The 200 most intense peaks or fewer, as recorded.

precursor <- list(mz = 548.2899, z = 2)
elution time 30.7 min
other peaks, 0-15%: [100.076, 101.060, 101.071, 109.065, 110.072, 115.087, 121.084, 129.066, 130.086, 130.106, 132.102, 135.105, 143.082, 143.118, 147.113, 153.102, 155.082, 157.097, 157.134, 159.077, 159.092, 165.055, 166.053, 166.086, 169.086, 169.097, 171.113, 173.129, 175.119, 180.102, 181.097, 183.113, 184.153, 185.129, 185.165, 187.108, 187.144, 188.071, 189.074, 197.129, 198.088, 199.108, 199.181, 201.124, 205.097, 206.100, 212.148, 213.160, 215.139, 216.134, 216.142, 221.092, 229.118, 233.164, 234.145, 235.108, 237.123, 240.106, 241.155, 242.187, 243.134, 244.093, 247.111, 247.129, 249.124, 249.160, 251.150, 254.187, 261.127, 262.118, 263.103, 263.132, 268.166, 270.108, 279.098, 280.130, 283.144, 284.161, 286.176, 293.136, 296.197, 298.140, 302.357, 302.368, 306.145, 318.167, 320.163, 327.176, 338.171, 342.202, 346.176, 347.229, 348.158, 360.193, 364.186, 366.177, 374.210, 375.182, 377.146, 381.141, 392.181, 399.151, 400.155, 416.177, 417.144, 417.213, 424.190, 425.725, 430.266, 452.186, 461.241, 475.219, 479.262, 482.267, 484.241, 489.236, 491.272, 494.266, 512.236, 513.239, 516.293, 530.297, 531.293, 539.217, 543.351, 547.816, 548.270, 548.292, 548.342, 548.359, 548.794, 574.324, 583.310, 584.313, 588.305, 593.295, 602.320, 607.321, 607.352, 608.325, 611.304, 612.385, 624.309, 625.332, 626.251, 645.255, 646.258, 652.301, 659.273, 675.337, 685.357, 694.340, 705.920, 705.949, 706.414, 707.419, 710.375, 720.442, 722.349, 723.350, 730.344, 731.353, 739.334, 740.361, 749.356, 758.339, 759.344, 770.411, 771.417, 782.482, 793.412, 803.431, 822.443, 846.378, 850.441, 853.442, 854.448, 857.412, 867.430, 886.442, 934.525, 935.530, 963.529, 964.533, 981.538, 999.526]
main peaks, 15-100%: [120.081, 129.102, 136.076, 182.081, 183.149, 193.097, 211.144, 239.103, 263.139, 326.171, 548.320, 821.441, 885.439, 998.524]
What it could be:
#1 PIDYLM(+15.99)LSK, confident
Modifications: oxidation on M6; Monoisotopic mass: 1094.5682 Da; Error: -2.7 ppm; Bonds covered: 8 of 8; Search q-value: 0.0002; Protein's organism: Legionella pneumophila; Neutral mass: 1094.565 Da; Order not shown by the fragments: none
Assigned peaks:
183.149,a2
885.439,y7
821.441,y7-64
129.102,y1-18
136.076,imm Y
211.144,b2
998.524,y8
326.171,b3
934.525,y8-64
886.442,y7 isotope
539.217,internal DYLM(+15.99)
234.145,y2
822.443,y7-64 isotope
770.411,y6
147.113,y1
392.181,internal IDY
347.229,y3
706.414,y6-64
607.352,y5
430.266,y4-64
494.266,y4
130.086,y1-17
999.526,y8 isotope
516.293,precursor-64(2+)
184.153,a2 isotope
935.530,y8-64 isotope
489.236,b4
548.292,precursor(2+)
543.351,y5-64
771.417,y6 isotope
602.320,b5
461.241,a4
216.134,y2-18
749.356,b6
374.210,internal LM(+15.99)L
685.357,b6-64
867.430,y7-18
327.176,b3 isotope
130.106,y1-18 isotope
574.324,a5
212.148,b2 isotope
707.419,y6-64 isotope
424.190,internal YLM(+15.99)
348.158,internal M(+15.99)LS

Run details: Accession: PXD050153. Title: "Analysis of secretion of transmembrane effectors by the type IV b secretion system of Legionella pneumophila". The sample analysed here came from Legionella pneumophila. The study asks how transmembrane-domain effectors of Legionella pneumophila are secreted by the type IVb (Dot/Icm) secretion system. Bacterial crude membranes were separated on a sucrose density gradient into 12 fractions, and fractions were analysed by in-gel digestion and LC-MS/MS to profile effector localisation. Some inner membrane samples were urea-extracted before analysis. Enzyme used for proteolysis: trypsin. Measured on Q Exactive (HCD).